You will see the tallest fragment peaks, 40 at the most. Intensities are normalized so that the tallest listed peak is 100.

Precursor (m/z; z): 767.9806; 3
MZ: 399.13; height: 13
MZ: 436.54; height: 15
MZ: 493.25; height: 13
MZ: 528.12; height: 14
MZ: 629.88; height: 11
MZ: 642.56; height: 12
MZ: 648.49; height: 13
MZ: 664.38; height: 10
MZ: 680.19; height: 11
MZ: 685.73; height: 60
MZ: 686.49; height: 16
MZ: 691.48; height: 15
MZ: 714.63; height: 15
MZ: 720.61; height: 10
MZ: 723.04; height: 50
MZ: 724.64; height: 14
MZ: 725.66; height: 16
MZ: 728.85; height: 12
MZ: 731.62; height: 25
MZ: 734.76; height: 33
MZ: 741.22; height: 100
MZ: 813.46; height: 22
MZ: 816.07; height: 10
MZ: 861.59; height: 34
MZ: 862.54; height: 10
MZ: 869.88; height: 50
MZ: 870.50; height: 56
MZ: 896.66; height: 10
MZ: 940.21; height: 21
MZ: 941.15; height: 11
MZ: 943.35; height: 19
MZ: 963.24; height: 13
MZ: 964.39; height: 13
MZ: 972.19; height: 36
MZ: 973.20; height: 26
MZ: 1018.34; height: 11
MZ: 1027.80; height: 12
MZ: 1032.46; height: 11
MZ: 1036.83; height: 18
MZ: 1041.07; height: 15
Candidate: ETEGM(ox)NYW(diox)QGWKNHC(cam)EGK - tentative, 45%; alternatively ETEGM(ox)NYWQGW(diox)KNHC(cam)EGK - tentative, 40%
The doubt is over which residue is modified.
Precursor neutral mass: 2300.920 Da
Peak annotations (best match): 493.25 = y4 | 731.62 = y11(2+) | 869.88 = y13(2+) +NY | 943.35 = y14(2+) +M(ox) | 972.19 = y15(2+) +G | 648.49 = y15(3+) | 1036.83 = y16(2+) +E | 691.48 = y16(3+) | 399.13 = b4-H2O

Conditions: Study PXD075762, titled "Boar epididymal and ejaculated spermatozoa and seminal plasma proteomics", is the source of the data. The sample under study is from Sus scrofa domesticus. The digesting enzyme was trypsin. Instrument and fragmentation method: LTQ Orbitrap Velos, CID. Expect fragment mass errors of up to 0.5 m/z.